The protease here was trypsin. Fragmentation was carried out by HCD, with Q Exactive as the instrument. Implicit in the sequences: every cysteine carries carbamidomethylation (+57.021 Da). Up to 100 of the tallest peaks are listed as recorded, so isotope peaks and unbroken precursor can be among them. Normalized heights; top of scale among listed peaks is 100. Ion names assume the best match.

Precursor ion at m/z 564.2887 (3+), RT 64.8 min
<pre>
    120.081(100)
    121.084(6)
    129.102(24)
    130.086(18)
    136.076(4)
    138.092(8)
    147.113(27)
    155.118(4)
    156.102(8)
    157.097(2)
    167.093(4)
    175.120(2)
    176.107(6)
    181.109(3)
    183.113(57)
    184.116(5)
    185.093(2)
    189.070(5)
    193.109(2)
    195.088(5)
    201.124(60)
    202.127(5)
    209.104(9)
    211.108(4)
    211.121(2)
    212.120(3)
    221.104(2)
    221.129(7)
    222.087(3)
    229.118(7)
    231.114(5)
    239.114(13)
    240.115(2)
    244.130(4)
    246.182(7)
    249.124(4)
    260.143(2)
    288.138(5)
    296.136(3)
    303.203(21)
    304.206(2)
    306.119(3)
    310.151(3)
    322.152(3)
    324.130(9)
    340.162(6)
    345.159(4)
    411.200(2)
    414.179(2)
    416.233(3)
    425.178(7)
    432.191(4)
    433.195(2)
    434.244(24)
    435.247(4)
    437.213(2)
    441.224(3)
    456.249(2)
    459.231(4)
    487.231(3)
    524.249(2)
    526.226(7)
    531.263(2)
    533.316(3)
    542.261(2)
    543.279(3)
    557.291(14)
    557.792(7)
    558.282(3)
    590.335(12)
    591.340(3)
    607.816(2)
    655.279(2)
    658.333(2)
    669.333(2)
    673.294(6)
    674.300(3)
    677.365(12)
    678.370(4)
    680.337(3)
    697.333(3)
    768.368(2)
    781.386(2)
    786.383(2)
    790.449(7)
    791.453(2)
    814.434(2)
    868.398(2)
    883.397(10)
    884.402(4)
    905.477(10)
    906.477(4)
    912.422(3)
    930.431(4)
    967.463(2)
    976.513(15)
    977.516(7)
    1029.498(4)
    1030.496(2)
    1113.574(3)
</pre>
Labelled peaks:
mz,ion
147.113,y1
246.182,y2
303.203,y3
434.244,y4
533.316,y5
590.335,y6
677.365,y7
790.449,y8
905.477,y9
976.513,y10
1113.574,y11
557.291,y11^2+
607.816,y12^2+
658.333,y13^2+
229.118,b2
786.383,b7
129.102,y1-H2O
130.086,y1-NH3
416.233,y4-H2O
211.108,b2-H2O
697.333,b6-H2O
768.368,b7-H2O
883.397,b8-H2O
542.261,b10-H2O^2+
201.124,a2
558.282,parent-H2O^3+
157.097,internal-GV
181.109,internal-HA-CO
189.070,internal-MG
209.104,internal-HA
211.121,internal-TH-CO
221.104,internal-TH-H2O
221.129,internal-FT-CO
231.114,internal-FT-H2O
239.114,internal-TH
244.130,internal-SGV
249.124,internal-FT
288.138,internal-GVM
310.151,internal-THA
322.152,internal-TTH-H2O
324.130,internal-HAD
340.162,internal-TTH
345.159,internal-GVMG
411.200,internal-TTHA
425.178,internal-THAD
437.213,internal-HADL
487.231,internal-FTTH
120.081,imm F
121.084,imm F iso1
202.127,a2 iso1
240.115,internal-TH iso1
304.206,y3 iso1
435.247,y4 iso1
557.792,y11^2+ iso1
591.340,y6 iso1
678.370,y7 iso1
791.453,y8 iso1
884.402,b8-H2O iso1
906.477,y9 iso1
977.516,y10 iso1
Potential peptides:
* EVFTTHADLSGVMGVK 99%
Mods: none; Error: +2.8 ppm; Explained intensity: 75%; Bond coverage: 14 of 15; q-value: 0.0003; Precursor neutral mass: 1689.844 Da; Stretches of unproven order: E1-V2